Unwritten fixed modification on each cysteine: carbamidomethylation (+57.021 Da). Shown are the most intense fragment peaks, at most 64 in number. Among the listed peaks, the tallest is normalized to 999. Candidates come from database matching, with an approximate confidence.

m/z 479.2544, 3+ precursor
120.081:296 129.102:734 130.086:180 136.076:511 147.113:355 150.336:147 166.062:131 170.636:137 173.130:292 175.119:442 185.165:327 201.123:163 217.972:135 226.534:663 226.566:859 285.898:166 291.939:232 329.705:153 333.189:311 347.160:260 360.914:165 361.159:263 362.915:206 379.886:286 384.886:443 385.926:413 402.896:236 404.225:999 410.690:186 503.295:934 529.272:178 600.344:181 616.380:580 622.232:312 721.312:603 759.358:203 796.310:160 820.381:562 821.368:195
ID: MSHHEVVIVAASR (prob. 0.99)
Modifications: none
Theoretical neutral mass: 1434.7402 Da
Explained intensity: 37%
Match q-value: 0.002
Source protein: acetyl-CoA C-acetyltransferase (FOMPIDRAFT_1025840, S8DPX5)
Protein positions: 27-39
Order not fixed by the main ion series: M1-V6, A11-S12
Identified fragments: 175.119 is y1 | 333.189 is y3 | 361.159 is b6 2+ | 404.225 is y4 | 410.690 is b7 2+ | 503.295 is y5 | 600.344 is y11-H2O 2+ | 616.380 is y6 | 721.312 is b6 | 820.381 is b7

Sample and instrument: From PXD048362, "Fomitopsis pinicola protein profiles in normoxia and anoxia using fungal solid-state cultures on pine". Organism(s): Fomitopsis pinicola. Digested with trypsin. Spectra from Orbitrap Exploris 480.